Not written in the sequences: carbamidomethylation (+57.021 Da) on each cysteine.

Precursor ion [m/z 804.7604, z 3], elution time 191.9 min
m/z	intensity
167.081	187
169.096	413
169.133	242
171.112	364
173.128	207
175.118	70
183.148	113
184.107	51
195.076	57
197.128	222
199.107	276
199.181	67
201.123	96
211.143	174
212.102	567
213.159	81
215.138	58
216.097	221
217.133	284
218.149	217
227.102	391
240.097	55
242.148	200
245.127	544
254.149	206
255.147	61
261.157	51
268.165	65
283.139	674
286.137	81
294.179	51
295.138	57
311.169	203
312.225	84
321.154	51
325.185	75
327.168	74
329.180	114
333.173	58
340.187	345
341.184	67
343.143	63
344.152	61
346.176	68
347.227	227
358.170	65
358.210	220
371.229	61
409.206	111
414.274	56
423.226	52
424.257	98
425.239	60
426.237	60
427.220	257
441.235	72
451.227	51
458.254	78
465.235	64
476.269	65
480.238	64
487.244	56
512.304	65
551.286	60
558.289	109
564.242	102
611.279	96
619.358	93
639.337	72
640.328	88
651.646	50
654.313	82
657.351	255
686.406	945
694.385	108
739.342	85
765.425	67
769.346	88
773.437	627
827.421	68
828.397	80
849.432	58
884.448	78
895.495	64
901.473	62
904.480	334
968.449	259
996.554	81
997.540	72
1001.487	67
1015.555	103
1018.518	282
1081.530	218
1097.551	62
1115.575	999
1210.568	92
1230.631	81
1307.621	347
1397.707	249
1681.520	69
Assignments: y3 (347.227), y4 (476.269), y6 (686.406), y7 (773.437), y8 (904.480), y9 (1018.518), y10 (1115.575), y10++ (558.289), y13 (1397.707), b2 (171.112), b3 (242.148), b4 (329.180), b7 (657.351), b9 (901.473), y4-H2O (458.254), y9-NH3 (1001.487), y10-H2O (1097.551), b4-H2O (311.169), b5-H2O (424.257), b7-H2O (639.337), b7-NH3 (640.328), b9-NH3 (884.448), b10-H2O (996.554), b10-NH3 (997.540), int(PAN) (283.139), int(PLE) (340.187), int(PNM) (343.143), int(TPF) (346.176), int(PFI) (358.210), int(VASL) (371.229), int(SPLE) (427.220)
Best candidate: AVASLNTPFIPANPNMSPLESIK as its M+1 isotope
Confidence: probable
Source protein: Bifunctional epoxide hydrolase 2 (EPHX2, P34913)
Observed mass: 2411.259 Da (M+1 peak)
Order not fixed by the main ion series: A1-V2, L5-T7, P8-F9, P11-N13, P18-L19, S21-K23

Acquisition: The sample originates from Homo sapiens. The sample: material: colon mucosa biopsy; clinical group: rheumatoid arthritis, gastrointestinal healthy; method: label-free LC-MS/MS, Q Exactive Plus, positive DDA. The digest was prepared with trypsin. Method used for fragmentation: HCD.